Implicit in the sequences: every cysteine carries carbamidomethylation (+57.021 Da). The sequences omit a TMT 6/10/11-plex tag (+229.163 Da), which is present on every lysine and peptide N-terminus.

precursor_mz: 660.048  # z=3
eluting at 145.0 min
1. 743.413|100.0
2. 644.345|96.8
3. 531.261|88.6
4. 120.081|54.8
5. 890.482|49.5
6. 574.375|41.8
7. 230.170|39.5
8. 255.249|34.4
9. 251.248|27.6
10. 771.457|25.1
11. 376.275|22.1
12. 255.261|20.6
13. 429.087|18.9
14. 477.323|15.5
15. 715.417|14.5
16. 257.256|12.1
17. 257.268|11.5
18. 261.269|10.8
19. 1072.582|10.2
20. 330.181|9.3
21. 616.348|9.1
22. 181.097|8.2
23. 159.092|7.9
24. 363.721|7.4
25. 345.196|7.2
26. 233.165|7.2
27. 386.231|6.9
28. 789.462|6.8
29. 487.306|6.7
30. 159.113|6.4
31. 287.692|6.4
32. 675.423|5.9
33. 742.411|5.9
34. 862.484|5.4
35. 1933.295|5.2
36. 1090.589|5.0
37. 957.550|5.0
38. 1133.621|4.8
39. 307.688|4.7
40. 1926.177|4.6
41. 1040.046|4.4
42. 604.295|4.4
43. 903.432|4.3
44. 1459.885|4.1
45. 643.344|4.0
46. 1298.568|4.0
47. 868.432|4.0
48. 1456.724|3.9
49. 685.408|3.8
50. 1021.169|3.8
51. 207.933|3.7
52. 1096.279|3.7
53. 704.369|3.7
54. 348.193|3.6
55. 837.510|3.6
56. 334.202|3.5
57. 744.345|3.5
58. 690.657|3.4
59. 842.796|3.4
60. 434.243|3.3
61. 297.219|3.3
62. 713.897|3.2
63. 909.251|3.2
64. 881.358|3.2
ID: DADLVFISVNTPTK
Est. probability: 0.99
Modified residues: only the fixed ones
Chemical formula: C84[13C]8H150N18[15N]2O27
Theoretical neutral mass: 1977.1188 Da
Intensity explained: 68%
Cleavages seen: 11 of 13
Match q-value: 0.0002
Protein: UDP-glucose 6-dehydrogenase (A0A3Q2DVF3)
Location: 81-94
Protein's organism: Cyprinodon variegatus
Order not shown by the fragments: A2-D3, I7-S8
Annotation:
120.081: immonium F
230.170: intact tag
287.692: y(3)++
330.181: internal-FIS-H2O
345.196: b(1)
348.193: internal-FIS
376.275: y(1)
386.231: y(5)-H2O++
477.323: y(2)
531.261: b(3)
574.375: y(3)
616.348: a(4)
644.345: b(4)
675.423: y(4)
715.417: a(5)
743.413: b(5)
771.457: y(5)-H2O
789.462: y(5)
862.484: a(6)
890.482: b(6)
957.550: y(7)-H2O
1072.582: b(8)-H2O
1090.589: b(8)

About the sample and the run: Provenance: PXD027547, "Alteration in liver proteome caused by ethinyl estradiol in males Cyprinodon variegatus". The material is from Cyprinodon variegatus. Conditions of this sample: run type: fraction series; material: liver; sex: male; TMT mix: 5 ethinyl estradiol 100 ng/L pools and 5 solvent control (DMSO) pools; time: 7 days exposure. Digested with trypsin. These spectra were measured on LTQ Orbitrap Elite.